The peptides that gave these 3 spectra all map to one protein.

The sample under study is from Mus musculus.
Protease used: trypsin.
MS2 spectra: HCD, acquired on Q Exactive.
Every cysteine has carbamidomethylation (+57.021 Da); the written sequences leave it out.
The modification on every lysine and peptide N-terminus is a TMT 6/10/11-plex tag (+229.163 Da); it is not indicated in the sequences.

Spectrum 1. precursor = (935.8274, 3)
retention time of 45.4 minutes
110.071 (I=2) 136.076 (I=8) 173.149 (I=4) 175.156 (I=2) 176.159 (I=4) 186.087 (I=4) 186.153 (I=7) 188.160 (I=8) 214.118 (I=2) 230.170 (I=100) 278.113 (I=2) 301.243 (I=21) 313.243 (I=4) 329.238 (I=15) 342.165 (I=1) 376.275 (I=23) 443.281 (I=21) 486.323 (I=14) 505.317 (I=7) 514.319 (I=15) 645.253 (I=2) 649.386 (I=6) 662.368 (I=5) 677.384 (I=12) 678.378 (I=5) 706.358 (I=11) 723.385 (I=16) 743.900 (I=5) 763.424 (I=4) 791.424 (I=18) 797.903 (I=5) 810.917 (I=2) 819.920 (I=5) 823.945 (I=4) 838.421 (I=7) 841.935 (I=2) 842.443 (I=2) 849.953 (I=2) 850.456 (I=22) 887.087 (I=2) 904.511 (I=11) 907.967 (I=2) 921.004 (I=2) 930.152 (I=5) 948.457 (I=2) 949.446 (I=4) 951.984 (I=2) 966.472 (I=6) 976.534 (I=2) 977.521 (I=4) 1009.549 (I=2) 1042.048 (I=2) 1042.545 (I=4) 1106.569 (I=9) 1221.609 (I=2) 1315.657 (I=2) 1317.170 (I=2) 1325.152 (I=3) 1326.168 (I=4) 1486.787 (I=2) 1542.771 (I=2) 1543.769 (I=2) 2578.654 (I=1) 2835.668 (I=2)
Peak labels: 136.076 (imm. Y) | 186.087 (internal-NA) | 214.118 (internal-NV) | 230.170 (cleaved tag) | 278.113 (internal-YN) | 301.243 (a1) | 329.238 (b1) | 376.275 (y1) | 443.281 (b2) | 486.323 (a3) | 505.317 (y2) | 514.319 (b3) | 649.386 (a4) | 662.368 (y6++) | 677.384 (b4) | 706.358 (y3-NH3) | 723.385 (y3) | 743.900 (y7++) | 763.424 (a5) | 791.424 (b5) | 838.421 (y4) | 841.935 (y9-NH3++) | 842.443 (y9-NH3++ isotope) | 850.456 (y9++) | 904.511 (b6) | 907.967 (y10++) | 930.152 (precursor-NH3+++) | 948.457 (y5-H2O) | 949.446 (y5-NH3) | 966.472 (y5) | 1042.048 (b14++) | 1106.569 (b8) | 1486.787 (y7)
Plausible peptides:
* VNAYNLSDNVYKQDW[+31.9898]EK	90%

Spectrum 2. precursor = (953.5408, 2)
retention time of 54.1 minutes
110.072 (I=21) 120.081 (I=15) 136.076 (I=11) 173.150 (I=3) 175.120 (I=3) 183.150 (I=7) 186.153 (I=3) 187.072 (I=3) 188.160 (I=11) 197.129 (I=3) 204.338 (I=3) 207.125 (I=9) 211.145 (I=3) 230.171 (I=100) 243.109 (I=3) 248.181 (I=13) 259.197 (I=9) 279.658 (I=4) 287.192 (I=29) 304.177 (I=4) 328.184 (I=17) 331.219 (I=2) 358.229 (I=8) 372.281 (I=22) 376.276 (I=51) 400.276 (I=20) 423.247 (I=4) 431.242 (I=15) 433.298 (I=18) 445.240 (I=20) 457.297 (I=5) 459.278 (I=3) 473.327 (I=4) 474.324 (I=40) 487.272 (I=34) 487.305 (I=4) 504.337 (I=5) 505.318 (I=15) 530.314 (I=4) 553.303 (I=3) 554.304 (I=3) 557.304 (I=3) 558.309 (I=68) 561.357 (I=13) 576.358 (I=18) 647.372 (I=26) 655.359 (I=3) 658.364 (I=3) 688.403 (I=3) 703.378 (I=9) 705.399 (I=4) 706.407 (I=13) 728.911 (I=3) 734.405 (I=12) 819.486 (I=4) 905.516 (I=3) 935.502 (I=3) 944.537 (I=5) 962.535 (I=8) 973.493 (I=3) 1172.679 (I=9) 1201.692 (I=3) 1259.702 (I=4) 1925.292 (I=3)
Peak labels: 230.171 (cleaved tag) | 259.197 (a1) | 287.192 (b1) | 372.281 (a2) | 376.276 (y1) | 400.276 (b2) | 457.297 (b3) | 487.305 (y2-H2O) | 505.318 (y2) | 576.358 (y3) | 647.372 (b4) | 705.399 (y4) | 706.407 (a5) | 734.405 (b5) | 905.516 (y6) | 944.537 (b7) | 962.535 (y7) | 1172.679 (y9) | 1259.702 (y10)
Plausible peptides:
* GIGW[+3.9949]SPLGSLEAEK	90%

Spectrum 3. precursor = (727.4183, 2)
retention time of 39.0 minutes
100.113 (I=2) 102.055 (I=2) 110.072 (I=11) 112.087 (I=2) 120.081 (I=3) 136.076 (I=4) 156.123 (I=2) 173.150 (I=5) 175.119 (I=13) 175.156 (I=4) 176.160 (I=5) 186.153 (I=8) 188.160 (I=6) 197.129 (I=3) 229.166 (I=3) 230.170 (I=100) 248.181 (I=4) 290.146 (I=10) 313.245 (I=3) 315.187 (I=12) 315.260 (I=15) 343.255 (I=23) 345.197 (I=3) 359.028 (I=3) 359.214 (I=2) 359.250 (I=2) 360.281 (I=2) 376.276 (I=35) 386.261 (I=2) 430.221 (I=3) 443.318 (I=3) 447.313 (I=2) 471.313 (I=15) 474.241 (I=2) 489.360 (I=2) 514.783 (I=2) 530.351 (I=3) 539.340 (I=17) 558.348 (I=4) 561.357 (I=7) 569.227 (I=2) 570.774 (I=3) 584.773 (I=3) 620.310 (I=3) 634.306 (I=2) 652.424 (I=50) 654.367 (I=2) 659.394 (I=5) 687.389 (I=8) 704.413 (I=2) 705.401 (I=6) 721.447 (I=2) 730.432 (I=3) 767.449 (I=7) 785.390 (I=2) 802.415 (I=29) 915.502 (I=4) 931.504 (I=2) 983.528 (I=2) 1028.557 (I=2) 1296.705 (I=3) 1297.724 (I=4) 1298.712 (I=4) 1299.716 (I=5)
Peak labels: 102.055 (imm. E) | 136.076 (imm. Y) | 230.170 (cleaved tag) | 315.260 (a1) | 343.255 (b1) | 359.250 (y1-NH3) | 376.276 (y1) | 443.318 (a2) | 471.313 (b2) | 530.351 (a3) | 539.340 (y2) | 558.348 (b3) | 652.424 (y3) | 659.394 (a4) | 687.389 (b4) | 767.449 (y4) | 785.390 (b5-NH3) | 802.415 (b5) | 915.502 (b6) | 983.528 (y6)
Plausible peptides:
* LQSEN[+0.9840]LYK	99%

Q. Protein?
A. Nebulin (Neb, A0A571BF58).